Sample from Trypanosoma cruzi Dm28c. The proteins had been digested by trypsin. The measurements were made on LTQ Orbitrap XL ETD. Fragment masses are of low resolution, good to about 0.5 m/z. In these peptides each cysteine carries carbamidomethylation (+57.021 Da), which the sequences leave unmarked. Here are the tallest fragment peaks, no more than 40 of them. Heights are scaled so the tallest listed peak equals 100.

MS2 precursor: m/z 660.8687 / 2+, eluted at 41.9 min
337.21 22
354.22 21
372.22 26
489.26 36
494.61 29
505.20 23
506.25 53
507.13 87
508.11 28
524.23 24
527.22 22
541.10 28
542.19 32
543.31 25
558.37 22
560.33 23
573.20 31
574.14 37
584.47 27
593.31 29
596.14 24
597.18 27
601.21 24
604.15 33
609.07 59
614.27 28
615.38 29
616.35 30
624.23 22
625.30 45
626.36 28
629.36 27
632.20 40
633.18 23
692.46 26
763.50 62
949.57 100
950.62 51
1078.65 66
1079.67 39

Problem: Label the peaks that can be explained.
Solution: 593.31 (y5), 692.46 (y6 +V), 763.50 (y7 +A), 949.57 (y8 +W), 1078.65 (y9 +E), 604.15 (y10^2 +K), 372.22 (b3 +NKE), 558.37 (b4 +W), 629.36 (b5 +A), 354.22 (b3-18), 950.62 (y8 isotope), 1079.67 (y9 isotope)

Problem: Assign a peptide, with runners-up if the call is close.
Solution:
1. NKEWAVVYIAK, probability 99%

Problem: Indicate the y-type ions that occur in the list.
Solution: y5, y6, y7, y8, y9 and y10.